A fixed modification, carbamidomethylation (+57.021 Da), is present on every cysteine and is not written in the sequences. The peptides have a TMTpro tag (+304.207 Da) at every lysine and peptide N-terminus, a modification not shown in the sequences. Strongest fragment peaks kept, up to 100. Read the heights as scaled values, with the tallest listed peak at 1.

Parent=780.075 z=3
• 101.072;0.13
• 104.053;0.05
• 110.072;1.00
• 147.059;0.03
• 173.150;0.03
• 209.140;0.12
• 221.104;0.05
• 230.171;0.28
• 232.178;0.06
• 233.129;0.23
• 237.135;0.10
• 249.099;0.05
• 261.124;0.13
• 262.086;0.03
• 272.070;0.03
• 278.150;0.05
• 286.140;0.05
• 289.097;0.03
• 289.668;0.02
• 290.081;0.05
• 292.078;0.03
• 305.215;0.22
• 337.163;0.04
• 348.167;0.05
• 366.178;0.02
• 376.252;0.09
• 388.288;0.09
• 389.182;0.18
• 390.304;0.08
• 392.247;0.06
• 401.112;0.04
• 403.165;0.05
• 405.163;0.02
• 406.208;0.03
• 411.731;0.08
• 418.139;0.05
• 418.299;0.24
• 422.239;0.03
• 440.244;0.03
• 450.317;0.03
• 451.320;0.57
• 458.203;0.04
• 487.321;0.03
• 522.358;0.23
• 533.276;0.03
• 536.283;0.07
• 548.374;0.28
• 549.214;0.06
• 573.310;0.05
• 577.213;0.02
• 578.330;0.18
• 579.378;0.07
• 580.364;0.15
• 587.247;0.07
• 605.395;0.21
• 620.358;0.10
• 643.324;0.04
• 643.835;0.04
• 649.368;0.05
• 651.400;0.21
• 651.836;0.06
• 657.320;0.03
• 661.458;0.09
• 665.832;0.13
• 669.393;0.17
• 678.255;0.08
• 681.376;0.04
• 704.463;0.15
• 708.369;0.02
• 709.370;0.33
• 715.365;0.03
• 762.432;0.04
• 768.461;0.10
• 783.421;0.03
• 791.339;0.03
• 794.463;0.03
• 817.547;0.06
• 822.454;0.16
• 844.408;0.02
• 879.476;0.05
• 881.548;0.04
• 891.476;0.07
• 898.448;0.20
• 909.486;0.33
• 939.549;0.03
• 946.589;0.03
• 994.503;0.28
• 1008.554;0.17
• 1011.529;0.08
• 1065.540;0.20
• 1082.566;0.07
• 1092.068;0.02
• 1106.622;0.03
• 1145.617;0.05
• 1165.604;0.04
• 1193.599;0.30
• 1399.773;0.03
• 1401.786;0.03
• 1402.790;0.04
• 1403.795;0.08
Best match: ICMLGDAQHVEEAEK - near certain, 99%
Mods: only the fixed ones
Theoretical neutral mass: 2337.1954 Da
Intensity explained: 55%
Cleavages seen: 13 of 14
Ion assignments: 101.072 immonium Q, 104.053 immonium M, 110.072 immonium H, 209.140 internal HV-CO, 237.135 internal HV, 286.140 internal LGD, 292.078 internal CM, 305.215 tag ion, 337.163 internal AQH, 348.167 internal HVE-H2O, 366.178 internal HVE, 390.304 a1, 405.163 internal CML, 418.299 b1, 451.320 y1, 573.310 y7++, 578.330 b2, 580.364 y2, 651.400 y3, 657.320 b9-NH3++, 665.832 b9++, 681.376 a3, 709.370 b3, 715.365 b10++, 762.432 y4-H2O, 794.463 a4, 822.454 b4, 844.408 b12++, 879.476 b5, 891.476 y5-H2O, 909.486 y5, 994.503 b6, 1008.554 y6, 1065.540 b7, 1145.617 y7, 1165.604 a8, 1193.599 b8

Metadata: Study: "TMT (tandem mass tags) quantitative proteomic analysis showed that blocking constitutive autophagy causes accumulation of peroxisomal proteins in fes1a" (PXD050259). Source organism: Arabidopsis thaliana. Conditions of this sample: material: seedlings; medium: MS solid medium. Digested with trypsin. MS2 spectra: HCD, acquired on Q Exactive HF.